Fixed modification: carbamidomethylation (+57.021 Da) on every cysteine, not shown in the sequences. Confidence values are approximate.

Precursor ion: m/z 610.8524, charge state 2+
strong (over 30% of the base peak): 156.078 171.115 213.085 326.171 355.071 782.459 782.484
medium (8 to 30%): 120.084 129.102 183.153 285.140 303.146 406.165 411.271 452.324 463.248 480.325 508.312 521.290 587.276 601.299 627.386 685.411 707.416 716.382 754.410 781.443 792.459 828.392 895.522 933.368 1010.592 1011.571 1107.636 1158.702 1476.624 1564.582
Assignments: y7+ 782.459, b3+ 326.171, y1+ 156.078, y2+ 303.146, int. PIGLV 480.325, y9+ 1010.592, y6+ 685.411, int. PIGLVF 627.386, imm(F) 120.084, a2+ 183.153, y10+ 1107.636
Plausible peptides:
1. LPDLPIGLVFH - 99%
PTMs: none; Calculated monoisotopic mass: 1219.6965 Da; Share of listed intensity explained: 39%; Cleavages seen: 7 of 10; Measured neutral mass: 1219.690 Da; Peptide ends: one end was not made by the enzyme; Residues the ladder does not order: I6-V9

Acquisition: Species listed for the study: Pan troglodytes and Pongo pygmaeus. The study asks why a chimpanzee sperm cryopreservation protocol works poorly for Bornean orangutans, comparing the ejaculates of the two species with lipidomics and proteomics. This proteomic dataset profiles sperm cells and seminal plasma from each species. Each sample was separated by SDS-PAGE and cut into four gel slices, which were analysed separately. Peptides were generated by digestion with trypsin. MS used: Orbitrap Fusion.